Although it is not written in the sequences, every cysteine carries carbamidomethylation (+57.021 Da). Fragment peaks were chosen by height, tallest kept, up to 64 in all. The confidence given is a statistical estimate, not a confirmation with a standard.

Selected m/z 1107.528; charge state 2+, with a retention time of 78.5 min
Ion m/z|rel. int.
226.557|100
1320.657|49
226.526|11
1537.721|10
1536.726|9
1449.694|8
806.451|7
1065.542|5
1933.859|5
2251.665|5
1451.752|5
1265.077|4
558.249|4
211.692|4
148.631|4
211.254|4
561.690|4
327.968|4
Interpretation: LGSFCLSEPASGSDAFALQTR
How sure: probable
Modifications: only the fixed ones
Molecular formula: C95H148N26O33S
Theoretical neutral mass: 2213.0423 Da
Matched intensity: 34%
Cleavages seen: 4 of 20
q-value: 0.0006
Observed mass: 2213.041 Da
Residues the ladder does not order: L1-L6, P9-D14, A15-R21
Matched peaks:
- 1320.657: y13
- 1537.721: y15 isotope
- 1536.726: y15
- 1449.694: y14
- 806.451: y7

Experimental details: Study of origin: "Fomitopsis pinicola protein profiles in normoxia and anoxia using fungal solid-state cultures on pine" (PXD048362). Sample from Fomitopsis pinicola. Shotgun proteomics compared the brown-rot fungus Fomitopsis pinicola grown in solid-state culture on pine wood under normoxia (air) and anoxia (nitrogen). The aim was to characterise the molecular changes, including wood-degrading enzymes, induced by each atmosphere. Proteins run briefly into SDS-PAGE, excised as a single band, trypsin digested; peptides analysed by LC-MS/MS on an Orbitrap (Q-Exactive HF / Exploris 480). The peptides result from digestion with trypsin. The instrument was Orbitrap Exploris 480.